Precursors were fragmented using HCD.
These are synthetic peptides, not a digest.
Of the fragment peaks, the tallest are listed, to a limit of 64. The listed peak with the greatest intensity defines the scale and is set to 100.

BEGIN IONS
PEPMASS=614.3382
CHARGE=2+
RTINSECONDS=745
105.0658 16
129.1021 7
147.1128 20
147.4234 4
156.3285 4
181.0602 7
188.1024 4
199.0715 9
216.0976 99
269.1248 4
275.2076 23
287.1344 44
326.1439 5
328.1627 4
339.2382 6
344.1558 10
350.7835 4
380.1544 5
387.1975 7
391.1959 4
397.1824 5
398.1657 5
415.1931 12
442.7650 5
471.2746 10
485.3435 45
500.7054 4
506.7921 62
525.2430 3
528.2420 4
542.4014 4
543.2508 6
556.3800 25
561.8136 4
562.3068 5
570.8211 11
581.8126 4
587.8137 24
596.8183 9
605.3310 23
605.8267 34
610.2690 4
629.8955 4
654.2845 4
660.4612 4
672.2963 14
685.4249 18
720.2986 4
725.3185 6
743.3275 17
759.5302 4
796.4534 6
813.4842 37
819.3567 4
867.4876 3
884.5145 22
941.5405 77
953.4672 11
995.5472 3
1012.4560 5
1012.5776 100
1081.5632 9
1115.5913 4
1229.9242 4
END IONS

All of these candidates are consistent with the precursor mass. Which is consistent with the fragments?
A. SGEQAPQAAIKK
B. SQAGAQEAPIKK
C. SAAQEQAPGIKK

B
Per candidate, the matched b and y ions number 5 for A, 22 for B and 5 for C.

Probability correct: 99%
Fragment assignments: {"y10": 1012.5776, "b2": 216.0976, "y9": 941.5405, "y10²⁺": 506.7921, "y4": 485.3435, "b3": 287.1344, "y7": 813.4842, "precursor-NH3²⁺": 605.8267, "y5": 556.3800, "y2": 275.2076, "precursor-H2O²⁺": 605.3310, "y8": 884.5145, "y1": 147.1128, "y6": 685.4249, "b8": 743.3275, "b7": 672.2963, "b5": 415.1931, "y11²⁺": 570.8211, "b10": 953.4672, "b4": 344.1558, "y9²⁺": 471.2746, "b11": 1081.5632, "b2-NH3": 199.0715, "y1-H2O": 129.1021, "a5": 387.1975, "b6": 543.2508, "b8-H2O": 725.3185, "PIK internal": 339.2382, "y7-NH3": 796.4534, "b4-H2O": 326.1439, "b5-H2O": 397.1824, "y8²⁺": 442.7650, "b5-NH3": 398.1657, "y11-NH3²⁺": 562.3068, "b3-H2O": 269.1248, "b7-H2O": 654.2845, "QAGA internal": 328.1627, "y11-H2O²⁺": 561.8136, "a2": 188.1024, "y10-NH3": 995.5472, "y8-NH3": 867.4876, "b6-H2O": 525.2430}